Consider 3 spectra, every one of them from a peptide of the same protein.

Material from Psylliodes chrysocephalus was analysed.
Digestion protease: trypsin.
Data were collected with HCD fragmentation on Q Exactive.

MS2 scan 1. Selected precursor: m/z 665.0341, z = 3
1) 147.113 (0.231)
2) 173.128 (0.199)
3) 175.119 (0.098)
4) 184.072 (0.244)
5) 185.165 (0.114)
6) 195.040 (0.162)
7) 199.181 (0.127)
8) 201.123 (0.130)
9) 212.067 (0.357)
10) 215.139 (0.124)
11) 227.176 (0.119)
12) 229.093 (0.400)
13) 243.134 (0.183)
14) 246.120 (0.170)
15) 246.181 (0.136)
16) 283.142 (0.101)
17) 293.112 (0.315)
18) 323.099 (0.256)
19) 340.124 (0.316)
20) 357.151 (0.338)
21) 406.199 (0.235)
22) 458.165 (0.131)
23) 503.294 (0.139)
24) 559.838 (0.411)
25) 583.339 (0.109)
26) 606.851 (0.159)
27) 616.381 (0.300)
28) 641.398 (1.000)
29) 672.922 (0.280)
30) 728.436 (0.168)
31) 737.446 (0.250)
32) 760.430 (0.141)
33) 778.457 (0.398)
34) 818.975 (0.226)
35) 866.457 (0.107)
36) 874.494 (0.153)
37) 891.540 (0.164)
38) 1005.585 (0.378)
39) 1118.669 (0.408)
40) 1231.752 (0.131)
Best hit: NNQYELILNIHPGQIVK (confident, 99%)
Fragment ions:
147.11  y(1)
199.18  int LI-CO
212.07  b(2)-NH3
215.14  int EL-CO
227.18  int LI
229.09  b(2)
243.13  int EL
246.18  y(2)
283.14  int PGQ
293.11  int YE
340.12  b(3)-NH3
357.15  b(3)
406.20  int YEL
503.29  y(9) 2+
559.84  y(10) 2+
616.38  y(11) 2+
641.40  y(6)
672.92  y(12) 2+
728.44  y(13)-H2O 2+
737.45  y(13) 2+
778.46  y(7)
818.98  y(14) 2+
874.49  y(15)-NH3 2+
891.54  y(8)
1005.59  y(9)
1118.67  y(10)
1231.75  y(11)

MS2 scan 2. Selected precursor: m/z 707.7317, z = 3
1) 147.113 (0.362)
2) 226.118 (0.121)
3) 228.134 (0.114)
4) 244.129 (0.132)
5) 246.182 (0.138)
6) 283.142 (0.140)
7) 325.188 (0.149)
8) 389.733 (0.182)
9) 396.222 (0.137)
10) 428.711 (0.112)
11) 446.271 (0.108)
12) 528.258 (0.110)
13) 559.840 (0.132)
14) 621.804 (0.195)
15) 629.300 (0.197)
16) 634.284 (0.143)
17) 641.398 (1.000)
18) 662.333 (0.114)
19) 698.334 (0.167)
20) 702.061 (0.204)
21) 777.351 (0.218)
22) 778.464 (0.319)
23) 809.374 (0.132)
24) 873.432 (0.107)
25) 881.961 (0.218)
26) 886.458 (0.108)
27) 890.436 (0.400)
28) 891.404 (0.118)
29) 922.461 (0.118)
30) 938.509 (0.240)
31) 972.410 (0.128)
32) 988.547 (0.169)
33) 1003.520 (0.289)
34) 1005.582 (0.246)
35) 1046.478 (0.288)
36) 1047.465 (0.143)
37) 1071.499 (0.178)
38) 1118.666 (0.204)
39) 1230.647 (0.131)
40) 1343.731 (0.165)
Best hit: KNNQYELILNIHPGQIVK (confident, 99%)
Fragment ions:
147.11  y(1)
226.12  b(2)-NH3
228.13  int LN
246.18  y(2)
283.14  int PGQ
389.73  y(7) 2+
396.22  int PGQI
446.27  y(8) 2+
559.84  y(10) 2+
641.40  y(6)
702.06  p-NH3 3+
777.35  b(6)
778.46  y(7)
881.96  b(15) 2+
890.44  b(7)
938.51  b(16) 2+
988.55  y(9)-NH3
1003.52  b(8)
1005.58  y(9)
1118.67  y(10)
1230.65  b(10)
1343.73  b(11)

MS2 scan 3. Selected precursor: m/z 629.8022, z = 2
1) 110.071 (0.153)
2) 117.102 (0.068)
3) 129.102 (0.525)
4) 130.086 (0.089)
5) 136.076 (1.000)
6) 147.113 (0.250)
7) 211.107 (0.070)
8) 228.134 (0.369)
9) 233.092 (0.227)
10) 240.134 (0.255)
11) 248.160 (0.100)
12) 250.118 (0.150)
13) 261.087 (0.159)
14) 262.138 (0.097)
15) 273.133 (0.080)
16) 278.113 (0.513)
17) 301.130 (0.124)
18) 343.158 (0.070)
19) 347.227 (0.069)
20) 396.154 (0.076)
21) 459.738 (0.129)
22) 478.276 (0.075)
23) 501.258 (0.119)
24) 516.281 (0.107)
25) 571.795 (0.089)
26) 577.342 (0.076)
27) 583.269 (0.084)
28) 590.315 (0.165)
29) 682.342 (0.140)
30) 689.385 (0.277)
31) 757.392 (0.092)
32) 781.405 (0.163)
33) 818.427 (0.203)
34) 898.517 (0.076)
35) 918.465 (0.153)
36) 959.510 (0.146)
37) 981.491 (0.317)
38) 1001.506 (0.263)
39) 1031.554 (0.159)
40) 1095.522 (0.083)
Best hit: YNYEVNEVTK (confident, 99%)
Fragment ions:
129.10  y(1)-H2O
130.09  y(1)-NH3
136.08  Y immonium
147.11  y(1)
248.16  y(2)
250.12  a(2)
261.09  b(2)-NH3
278.11  b(2)
343.16  int EVN
347.23  y(3)
590.32  y(5)
689.39  y(6)
818.43  y(7)
981.49  y(8)
1095.52  y(9)

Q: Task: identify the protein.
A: Inter-alpha-trypsin inhibitor heavy chain H4-like (PSYICH_LOCUS13579, A0A9P0D302).

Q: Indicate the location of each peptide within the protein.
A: KNNQYELILNIHPGQIVK (165-182), NNQYELILNIHPGQIVK (166-182), YNYEVNEVTK (522-531).

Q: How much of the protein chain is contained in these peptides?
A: 28 of 847 residues, which is 3%.